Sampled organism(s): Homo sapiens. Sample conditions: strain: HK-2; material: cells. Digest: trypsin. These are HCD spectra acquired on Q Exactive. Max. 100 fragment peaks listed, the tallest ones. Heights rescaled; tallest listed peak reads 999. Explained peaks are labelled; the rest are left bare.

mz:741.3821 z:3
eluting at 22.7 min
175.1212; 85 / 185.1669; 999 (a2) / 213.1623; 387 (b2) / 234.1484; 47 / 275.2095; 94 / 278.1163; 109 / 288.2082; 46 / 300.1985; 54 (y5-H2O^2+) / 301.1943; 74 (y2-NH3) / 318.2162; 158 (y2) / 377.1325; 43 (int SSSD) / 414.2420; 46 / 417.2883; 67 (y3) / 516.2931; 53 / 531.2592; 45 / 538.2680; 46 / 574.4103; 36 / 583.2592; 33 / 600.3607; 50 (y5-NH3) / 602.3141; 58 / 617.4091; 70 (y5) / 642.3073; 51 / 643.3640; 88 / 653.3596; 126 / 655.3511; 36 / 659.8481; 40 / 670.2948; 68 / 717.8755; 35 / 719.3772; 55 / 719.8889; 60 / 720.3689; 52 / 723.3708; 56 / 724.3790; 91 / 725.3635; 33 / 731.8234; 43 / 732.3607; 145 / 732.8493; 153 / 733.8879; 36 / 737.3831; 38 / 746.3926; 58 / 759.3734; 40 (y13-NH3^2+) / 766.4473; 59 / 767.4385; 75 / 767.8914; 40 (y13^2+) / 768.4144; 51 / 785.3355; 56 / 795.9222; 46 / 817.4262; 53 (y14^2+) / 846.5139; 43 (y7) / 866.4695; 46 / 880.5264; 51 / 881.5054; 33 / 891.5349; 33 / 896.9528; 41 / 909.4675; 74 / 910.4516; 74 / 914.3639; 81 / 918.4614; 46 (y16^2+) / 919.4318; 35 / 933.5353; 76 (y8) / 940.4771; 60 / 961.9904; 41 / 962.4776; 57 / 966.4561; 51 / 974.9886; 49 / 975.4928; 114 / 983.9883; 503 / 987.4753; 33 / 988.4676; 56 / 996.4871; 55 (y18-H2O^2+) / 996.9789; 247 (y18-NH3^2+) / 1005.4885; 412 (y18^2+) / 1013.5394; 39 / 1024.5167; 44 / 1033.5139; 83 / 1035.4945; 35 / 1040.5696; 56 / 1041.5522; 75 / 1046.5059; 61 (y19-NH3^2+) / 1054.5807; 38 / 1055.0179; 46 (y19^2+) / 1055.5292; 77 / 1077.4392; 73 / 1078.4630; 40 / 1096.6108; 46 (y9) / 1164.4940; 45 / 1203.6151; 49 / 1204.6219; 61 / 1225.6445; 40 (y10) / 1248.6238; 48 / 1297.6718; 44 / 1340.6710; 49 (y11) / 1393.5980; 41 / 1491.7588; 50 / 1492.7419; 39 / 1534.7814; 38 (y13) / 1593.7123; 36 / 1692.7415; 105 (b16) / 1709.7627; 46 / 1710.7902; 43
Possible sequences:
1) IVSSSDVGHDEYSTQSLVK[Carbamyl]K (prob. 0.55)
2) IVSSSDVGHDEYSTQSLVKK[Carbamyl] (prob. 0.35)
The fragments leave the site open.
Species: Homo sapiens